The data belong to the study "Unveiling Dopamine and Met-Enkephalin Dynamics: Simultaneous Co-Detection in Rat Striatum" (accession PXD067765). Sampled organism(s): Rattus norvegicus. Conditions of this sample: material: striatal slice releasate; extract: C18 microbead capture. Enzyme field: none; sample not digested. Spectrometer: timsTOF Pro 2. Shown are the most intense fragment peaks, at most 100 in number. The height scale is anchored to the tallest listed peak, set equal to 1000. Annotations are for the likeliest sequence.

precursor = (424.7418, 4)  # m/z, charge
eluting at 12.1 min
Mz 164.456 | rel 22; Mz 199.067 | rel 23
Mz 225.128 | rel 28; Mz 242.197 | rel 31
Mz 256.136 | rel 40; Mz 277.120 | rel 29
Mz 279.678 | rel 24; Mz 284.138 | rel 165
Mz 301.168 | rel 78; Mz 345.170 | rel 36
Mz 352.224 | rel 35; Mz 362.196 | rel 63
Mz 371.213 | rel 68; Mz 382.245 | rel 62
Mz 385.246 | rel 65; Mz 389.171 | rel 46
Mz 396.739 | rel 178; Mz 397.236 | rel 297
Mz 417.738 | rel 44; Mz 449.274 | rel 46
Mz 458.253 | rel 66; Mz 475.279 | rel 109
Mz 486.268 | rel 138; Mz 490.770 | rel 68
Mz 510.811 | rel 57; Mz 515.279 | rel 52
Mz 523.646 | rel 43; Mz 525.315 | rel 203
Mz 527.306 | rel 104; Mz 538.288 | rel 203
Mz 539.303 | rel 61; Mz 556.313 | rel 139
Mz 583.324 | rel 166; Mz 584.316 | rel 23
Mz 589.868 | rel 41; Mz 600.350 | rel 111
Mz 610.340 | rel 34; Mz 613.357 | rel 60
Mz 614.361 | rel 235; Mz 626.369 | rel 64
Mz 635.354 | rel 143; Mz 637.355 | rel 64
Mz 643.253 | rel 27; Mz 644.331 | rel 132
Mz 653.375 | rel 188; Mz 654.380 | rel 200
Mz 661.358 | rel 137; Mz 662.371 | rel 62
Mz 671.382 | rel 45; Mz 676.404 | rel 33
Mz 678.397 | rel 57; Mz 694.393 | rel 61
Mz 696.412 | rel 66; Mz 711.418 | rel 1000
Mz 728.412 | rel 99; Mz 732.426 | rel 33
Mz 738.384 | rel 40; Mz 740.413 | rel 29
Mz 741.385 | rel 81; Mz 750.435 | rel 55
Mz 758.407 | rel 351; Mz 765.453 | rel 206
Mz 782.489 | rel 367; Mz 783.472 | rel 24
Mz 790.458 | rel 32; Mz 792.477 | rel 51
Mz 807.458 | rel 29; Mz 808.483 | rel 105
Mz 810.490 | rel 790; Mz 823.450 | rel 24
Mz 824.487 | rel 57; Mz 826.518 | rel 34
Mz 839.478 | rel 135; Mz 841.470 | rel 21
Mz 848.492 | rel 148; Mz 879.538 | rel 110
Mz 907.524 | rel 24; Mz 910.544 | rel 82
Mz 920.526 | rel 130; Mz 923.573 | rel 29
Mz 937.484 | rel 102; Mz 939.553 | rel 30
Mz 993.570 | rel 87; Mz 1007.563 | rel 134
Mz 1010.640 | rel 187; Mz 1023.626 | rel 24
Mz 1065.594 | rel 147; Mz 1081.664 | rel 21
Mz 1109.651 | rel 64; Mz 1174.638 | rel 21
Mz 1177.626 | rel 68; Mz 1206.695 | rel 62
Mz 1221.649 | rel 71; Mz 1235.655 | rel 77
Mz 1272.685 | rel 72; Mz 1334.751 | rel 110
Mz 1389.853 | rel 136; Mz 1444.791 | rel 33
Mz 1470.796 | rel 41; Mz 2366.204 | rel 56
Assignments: y3-NH3 at 345.170 | y3 at 362.196 | int(PKR) at 382.245 | y4-NH3 at 458.253 | y4 at 475.279 | int(PWLK) at 525.315 | y10-H2O^2 at 556.313 | int(PKRGSG) at 583.324 | a7 at 626.369 | b7-NH3 at 637.355 | y5-NH3 at 644.331 | int(PWLKQ) at 653.375 | b7 at 654.380 | y5 at 661.358 | y5 13C at 662.371 | y6-H2O at 740.413 | y6-NH3 at 741.385 | y6 at 758.407 | b9 at 839.478 | b10-H2O at 920.526 | b12 at 1221.649 | b13 at 1334.751 | b14-H2O at 1444.791 | y13 at 1470.796
First choice: GAPKRGSGKVPWLKQS
Estimated probability: 0.99
PTMs: none
Chemical formula: C76H126N24O20
Calculated monoisotopic mass: 1694.9580 Da
Matched intensity: 26%
Backbone bonds with an ion: 7 of 15
Protein match: Myelin basic protein (Mbp, P02688)
Position in protein: 51-66